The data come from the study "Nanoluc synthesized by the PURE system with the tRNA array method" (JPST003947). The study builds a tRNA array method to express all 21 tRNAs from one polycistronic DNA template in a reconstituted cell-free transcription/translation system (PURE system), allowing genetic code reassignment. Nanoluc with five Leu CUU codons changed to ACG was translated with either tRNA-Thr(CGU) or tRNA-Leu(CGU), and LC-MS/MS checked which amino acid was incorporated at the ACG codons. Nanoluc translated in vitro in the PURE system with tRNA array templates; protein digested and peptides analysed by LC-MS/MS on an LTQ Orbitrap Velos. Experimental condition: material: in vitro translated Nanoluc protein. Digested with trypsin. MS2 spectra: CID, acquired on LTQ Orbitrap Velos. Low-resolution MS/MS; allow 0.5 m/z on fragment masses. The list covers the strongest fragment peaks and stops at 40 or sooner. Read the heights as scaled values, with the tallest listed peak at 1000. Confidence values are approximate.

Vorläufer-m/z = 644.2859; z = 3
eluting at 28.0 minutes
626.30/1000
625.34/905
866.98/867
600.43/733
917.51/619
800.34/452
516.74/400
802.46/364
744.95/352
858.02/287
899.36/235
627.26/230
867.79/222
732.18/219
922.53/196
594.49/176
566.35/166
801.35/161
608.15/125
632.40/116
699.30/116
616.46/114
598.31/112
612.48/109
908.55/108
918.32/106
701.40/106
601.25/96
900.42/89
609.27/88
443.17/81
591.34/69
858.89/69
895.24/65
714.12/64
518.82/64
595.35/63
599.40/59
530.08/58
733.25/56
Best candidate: PTEDSSDYHVTTSQHAR, 0.99
Modified residues: none
Error: -4.9 ppm
Cleavages seen: 11 of 16
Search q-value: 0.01
Cleavage: one end was not made by the enzyme
Order not shown by the fragments: S6-D7, S13-R17
Peak annotations: 866.98: y15++ | 600.43: y10++ | 917.51: y16++ | 800.34: y7+ | 516.74: b9++ | 802.46: y14++ | 744.95: y13++ | 858.02: y15-H2O++ | 899.36: y8+ | 732.18: b7+ | 566.35: b10++ | 801.35: y7+ iso1 | 699.30: y6+ | 598.31: y5+ | 701.40: y12++ | 900.42: y8+ iso1 | 443.17: b4+ | 591.34: y10-H2O++ | 895.24: b8+ | 714.12: b7-H2O+ | 518.82: y9++ | 599.40: y5+ iso1 | 530.08: b5+ | 733.25: b7+ iso1